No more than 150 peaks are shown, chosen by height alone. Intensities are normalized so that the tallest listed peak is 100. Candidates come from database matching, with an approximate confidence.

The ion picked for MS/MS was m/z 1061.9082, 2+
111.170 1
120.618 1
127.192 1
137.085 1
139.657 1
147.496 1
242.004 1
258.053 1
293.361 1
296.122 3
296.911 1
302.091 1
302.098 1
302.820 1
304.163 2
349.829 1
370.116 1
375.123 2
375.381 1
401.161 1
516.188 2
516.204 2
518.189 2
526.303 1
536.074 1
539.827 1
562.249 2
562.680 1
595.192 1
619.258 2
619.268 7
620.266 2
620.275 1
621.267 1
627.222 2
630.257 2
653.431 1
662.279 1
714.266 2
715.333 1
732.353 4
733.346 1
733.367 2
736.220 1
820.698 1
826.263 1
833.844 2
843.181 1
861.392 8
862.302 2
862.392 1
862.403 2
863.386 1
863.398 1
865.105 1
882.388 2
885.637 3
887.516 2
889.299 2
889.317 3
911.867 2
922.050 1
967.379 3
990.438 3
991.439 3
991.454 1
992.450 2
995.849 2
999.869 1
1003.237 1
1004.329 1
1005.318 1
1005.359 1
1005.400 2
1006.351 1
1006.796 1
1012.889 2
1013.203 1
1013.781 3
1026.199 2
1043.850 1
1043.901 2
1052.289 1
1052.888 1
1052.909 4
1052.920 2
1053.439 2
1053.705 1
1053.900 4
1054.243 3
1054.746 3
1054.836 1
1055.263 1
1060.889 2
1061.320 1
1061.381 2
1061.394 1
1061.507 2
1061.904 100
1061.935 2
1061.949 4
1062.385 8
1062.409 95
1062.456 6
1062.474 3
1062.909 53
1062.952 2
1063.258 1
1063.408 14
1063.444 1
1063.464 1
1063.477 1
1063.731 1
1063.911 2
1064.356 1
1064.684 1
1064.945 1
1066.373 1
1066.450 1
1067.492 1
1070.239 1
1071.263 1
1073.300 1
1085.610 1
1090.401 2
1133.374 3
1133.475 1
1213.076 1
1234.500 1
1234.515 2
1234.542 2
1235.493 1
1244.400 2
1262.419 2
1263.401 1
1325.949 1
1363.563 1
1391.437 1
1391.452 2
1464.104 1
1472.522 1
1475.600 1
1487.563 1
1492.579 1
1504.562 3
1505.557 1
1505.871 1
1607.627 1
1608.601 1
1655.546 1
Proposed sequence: RS(ph)VAVS(ph)DEEEVEEEAER
ID confidence: good
Alternative assignments: none close
Molecular formula: C78H129N23O42P2 | Calculated mass: 2121.8141 Da | Share of listed intensity explained: 28% | Backbone bonds with an ion: 5 of 16 | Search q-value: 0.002 | Protein match: ATPase MORC2 (MORC2, Q9Y6X9) | Species: Homo sapiens | Measured neutral mass: 2121.802 Da | Residues whose order the peaks leave open: R1-S6, D7-E8, V11-A15, E16-R17
Fragment annotation:
304.163,y2
861.392,y7
990.438,y8
1363.563,y11
1004.329,b8
1133.374,b9
1262.419,b10
1244.400,b10-18
1472.522,b12-18
1052.909,prec-18^2
1061.904,prec^2
862.392,y7 iso1
991.439,y8 iso1
992.450,y8 iso2

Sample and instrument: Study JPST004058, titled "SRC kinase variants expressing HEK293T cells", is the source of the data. The sample was taken from Homo sapiens. Experimental condition: strain: HEK293T; material: cell lysate; extract: TiO2 phosphopeptide enrichment. Cleaved with trypsin.